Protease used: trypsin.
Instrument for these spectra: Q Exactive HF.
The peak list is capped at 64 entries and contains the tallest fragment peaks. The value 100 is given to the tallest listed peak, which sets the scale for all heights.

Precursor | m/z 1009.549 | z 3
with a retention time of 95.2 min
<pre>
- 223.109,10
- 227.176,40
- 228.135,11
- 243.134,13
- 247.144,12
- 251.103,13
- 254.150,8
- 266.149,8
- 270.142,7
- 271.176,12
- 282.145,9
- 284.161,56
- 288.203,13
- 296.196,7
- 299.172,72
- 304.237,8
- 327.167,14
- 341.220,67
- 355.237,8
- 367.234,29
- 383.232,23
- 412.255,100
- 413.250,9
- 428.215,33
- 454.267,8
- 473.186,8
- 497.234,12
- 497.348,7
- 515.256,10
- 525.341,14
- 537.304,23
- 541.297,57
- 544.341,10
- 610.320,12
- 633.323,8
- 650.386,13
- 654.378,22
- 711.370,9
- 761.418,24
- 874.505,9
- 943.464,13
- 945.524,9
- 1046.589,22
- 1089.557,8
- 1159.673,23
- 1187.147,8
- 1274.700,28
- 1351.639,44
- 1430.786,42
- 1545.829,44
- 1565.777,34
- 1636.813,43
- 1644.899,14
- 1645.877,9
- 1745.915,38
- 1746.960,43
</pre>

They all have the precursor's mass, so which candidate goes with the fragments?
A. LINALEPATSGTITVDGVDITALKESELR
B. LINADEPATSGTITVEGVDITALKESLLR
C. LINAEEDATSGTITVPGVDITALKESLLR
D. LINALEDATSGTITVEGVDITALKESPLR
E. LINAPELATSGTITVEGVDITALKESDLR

Option A: LINALEPATSGTITVDGVDITALKESELR. Matched b and y ions by option: 18 for A, 4 for B, 5 for C, 7 for D and 7 for E.

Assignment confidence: confident, 99%
What each peak is: {"227.176": "b2", "228.135": "internal-IN", "243.134": "internal-LE", "271.176": "y2-NH3", "288.203": "y2", "299.172": "internal-INA", "341.220": "b3", "412.255": "b4", "428.215": "internal-NALE", "497.348": "a5", "525.341": "b5", "633.323": "y5", "654.378": "b6", "761.418": "y6", "874.505": "y7", "945.524": "y8", "1046.589": "y9", "1159.673": "y10", "1187.147": "y23++", "1274.700": "y11", "1430.786": "y13", "1545.829": "y14", "1644.899": "y15", "1745.915": "y16"}